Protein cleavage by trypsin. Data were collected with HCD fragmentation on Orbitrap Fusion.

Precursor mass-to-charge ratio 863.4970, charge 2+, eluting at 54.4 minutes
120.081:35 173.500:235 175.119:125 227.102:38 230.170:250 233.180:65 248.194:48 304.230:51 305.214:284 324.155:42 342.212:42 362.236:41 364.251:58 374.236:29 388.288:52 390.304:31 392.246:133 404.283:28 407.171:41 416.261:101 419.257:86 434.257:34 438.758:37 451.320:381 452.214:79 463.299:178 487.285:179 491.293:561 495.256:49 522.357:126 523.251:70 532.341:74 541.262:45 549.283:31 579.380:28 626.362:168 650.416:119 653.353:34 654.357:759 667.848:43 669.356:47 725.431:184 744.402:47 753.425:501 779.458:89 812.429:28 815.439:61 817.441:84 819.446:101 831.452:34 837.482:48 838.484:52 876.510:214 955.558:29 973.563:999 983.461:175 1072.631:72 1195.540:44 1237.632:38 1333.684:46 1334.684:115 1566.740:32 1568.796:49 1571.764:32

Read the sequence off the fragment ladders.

The precursor at m/z 863.4970, charge 2+, has a neutral mass of 1724.979 Da.

y ladder (C-terminus first), start = water + proton (19.018):
y1 451.320: +432.302 = K(+304.21)
y2 522.357: +71.037 = A
y3 650.416: +128.059 = Q
y4 779.458: +129.042 = E
y5 876.510: +97.052 = P
y6 973.563: +97.053 = P
y7 1072.631: +99.068 = V
Step from the final y ion to the whole peptide (MH+): 653.36 = possibly W + Y, after taking off the terminal +304.21 (order not shown)

For the b series, read from the N-terminus and start from a proton (1.007):
b1 491.293: +490.286 = W with the terminal +304.21
b2 654.357: +163.064 = Y
b3 753.425: +99.068 = V

The matched peptide reads [TMTpro]-WYVPPEQAK[TMTpro] and has a calculated mass of 1724.975 Da.

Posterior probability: 99%
Fragment ions: {"973.563": "y6", "654.357": "b2", "491.293": "b1", "753.425": "b3", "451.320": "y1", "305.214": "whole tag", "876.510": "y5", "725.431": "a3", "487.285": "y6++", "463.299": "a1", "626.362": "a2", "522.357": "y2", "650.416": "y3", "779.458": "y4", "452.214": "int. PPEQ", "1072.631": "y7", "523.251": "int. PPEQA", "324.155": "int. PPE", "227.102": "int. PE", "438.758": "y5++", "955.558": "y6-H2O"}